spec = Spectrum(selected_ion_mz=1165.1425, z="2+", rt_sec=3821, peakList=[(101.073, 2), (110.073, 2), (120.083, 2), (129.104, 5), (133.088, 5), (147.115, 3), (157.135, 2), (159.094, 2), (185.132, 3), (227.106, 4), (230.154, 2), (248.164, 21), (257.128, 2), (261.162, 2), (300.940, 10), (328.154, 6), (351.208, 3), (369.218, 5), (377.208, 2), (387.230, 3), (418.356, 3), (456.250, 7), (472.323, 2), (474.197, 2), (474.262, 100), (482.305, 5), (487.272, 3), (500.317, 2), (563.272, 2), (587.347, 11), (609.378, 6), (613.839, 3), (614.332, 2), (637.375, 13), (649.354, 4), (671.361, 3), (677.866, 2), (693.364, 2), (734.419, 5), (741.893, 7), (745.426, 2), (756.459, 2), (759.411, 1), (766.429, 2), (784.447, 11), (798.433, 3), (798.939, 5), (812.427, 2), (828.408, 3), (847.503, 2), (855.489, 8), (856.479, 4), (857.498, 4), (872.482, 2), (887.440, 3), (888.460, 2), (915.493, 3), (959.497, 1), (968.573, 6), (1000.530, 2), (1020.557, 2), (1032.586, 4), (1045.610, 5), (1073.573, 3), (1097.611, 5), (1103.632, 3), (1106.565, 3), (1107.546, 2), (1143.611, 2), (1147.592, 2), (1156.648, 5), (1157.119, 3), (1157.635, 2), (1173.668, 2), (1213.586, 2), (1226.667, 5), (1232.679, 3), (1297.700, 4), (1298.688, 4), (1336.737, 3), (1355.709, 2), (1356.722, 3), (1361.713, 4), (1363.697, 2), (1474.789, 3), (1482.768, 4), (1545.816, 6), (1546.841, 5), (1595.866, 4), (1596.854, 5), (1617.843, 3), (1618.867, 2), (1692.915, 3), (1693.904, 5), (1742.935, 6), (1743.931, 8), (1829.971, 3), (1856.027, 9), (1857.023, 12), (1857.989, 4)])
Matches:
1) AITTLHFALEEAGQLFIPETK (prob. 99%)
Formula: C108H169N25O32 | Calculated mass: 2328.2365 Da | Precursor error: +14.5 ppm | Cleavages seen: 18 of 20 | Protein: 2,3-bisphosphoglycerate-dependent phosphoglycerate mutase (gpmA, A0A9Q3SWX6)
What each peak is: imm Q = 101.073; imm H = 110.073; imm F = 120.083; y_1-H2O = 129.104; y_1 = 147.115; a_2 = 157.135; b_2 = 185.132; int PE = 227.106; y_2-H2O = 230.154; y_2 = 248.164; int AGQ = 257.128; int LF = 261.162; int PET = 328.154; b_4-H2O = 369.218; y_3 = 377.208; b_4 = 387.230; y_4-H2O = 456.250; a_5 = 472.323; y_4 = 474.262; b_5-H2O = 482.305; b_5 = 500.317; y_5 = 587.347; a_6 = 609.378; b_11++ = 613.839; b_6 = 637.375; b_12++ = 649.354; b_13++ = 677.866; y_6 = 734.419; b_14++ = 741.893; b_7-H2O = 766.429; b_7 = 784.447; b_15++ = 798.433; b_15++ iso1 = 798.939; y_7 = 847.503; b_8 = 855.489; y_16++ = 915.493; b_9 = 968.573; y_9 = 1032.586; b_10 = 1097.611; y_10 = 1103.632; b_11 = 1226.667; y_11 = 1232.679; b_12 = 1297.700; y_12 = 1361.713; y_13 = 1474.789; b_14 = 1482.768; b_15 = 1595.866; y_15 = 1692.915; b_16 = 1742.935; b_16 iso1 = 1743.931; y_16 = 1829.971; b_17 = 1856.027; b_17 iso1 = 1857.023

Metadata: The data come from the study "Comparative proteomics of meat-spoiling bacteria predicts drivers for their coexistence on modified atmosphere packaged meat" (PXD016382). Conditions of this sample: material: bacterial cells; medium: meat simulation medium; time: exponential growth phase. The protease here was trypsin. MS instrument: Q Exactive HF-X | fragmentation: HCD.